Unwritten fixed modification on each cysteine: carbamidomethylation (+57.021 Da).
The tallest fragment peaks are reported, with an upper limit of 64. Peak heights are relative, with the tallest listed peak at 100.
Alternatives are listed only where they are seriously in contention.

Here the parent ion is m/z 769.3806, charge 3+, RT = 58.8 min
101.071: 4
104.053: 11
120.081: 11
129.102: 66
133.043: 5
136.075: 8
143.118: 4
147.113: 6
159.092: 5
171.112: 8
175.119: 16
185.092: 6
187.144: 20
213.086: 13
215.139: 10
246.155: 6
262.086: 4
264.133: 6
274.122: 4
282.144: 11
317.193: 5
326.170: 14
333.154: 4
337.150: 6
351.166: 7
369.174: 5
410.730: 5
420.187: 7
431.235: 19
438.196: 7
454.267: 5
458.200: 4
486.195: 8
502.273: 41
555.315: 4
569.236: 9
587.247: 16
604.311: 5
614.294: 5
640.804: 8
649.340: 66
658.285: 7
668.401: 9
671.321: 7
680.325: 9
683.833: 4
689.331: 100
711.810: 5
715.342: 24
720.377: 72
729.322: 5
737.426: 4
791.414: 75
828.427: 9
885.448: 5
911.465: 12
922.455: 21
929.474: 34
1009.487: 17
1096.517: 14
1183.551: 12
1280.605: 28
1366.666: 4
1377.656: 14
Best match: TLKPDICTPPSSSMAAFANAAR [very high]
Modifications: only the fixed ones
Monoisotopic mass: 2305.1195 Da
Matched intensity: 77%
Bond coverage: 18 of 21
From protein: EF-hand calcium-binding domain-containing protein 3 (EFCAB3, Q8N7B9)
Order not shown by the fragments: T1-L2, K3-D5
Explained peaks:
101.071: 4 <unassigned>
104.053: 11 <imm M>
120.081: 11 <imm F>
129.102: 66 <unassigned>
133.043: 5 <imm C(cam)>
136.075: 8 <unassigned>
143.118: 4 <unassigned>
147.113: 6 <unassigned>
159.092: 5 <unassigned>
171.112: 8 <unassigned>
175.119: 16 <y1>
185.092: 6 <int. PS>
187.144: 20 <a2>
213.086: 13 <int. PD>
215.139: 10 <b2>
246.155: 6 <y2>
262.086: 4 <int. CT>
264.133: 6 <int. PPS-18>
274.122: 4 <int. IC>
282.144: 11 <int. PPS>
317.193: 5 <y3>
326.170: 14 <int. PDI>
333.154: 4 <int. FAN>
337.150: 6 <unassigned>
351.166: 7 <unassigned>
369.174: 5 <int. PPSS>
410.730: 5 <unassigned>
420.187: 7 <unassigned>
431.235: 19 <y4>
438.196: 7 <unassigned>
454.267: 5 <int. LKPD>
458.200: 4 <unassigned>
486.195: 8 <unassigned>
502.273: 41 <y5>
555.315: 4 <b5>
569.236: 9 <unassigned>
587.247: 16 <int. PDICT>
604.311: 5 <unassigned>
614.294: 5 <unassigned>
640.804: 8 <y13(2+)>
649.340: 66 <y6>
658.285: 7 <unassigned>
668.401: 9 <b6>
671.321: 7 <unassigned>
680.325: 9 <y14-18(2+)>
683.833: 4 <b13-18(2+)>
689.331: 100 <y14(2+)>
711.810: 5 <unassigned>
715.342: 24 <unassigned>
720.377: 72 <y7>
729.322: 5 <unassigned>
737.426: 4 <unassigned>
791.414: 75 <y8>
828.427: 9 <b7>
885.448: 5 <unassigned>
911.465: 12 <b8-18>
922.455: 21 <y9>
929.474: 34 <b8>
1009.487: 17 <y10>
1096.517: 14 <y11>
1183.551: 12 <y12>
1280.605: 28 <y13>
1366.666: 4 <b13-18>
1377.656: 14 <y14>

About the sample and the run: Source organism: Homo sapiens. Conditions of this sample: material: ejaculated spermatozoa. Digestion protease: trypsin. The fragmentation method was HCD.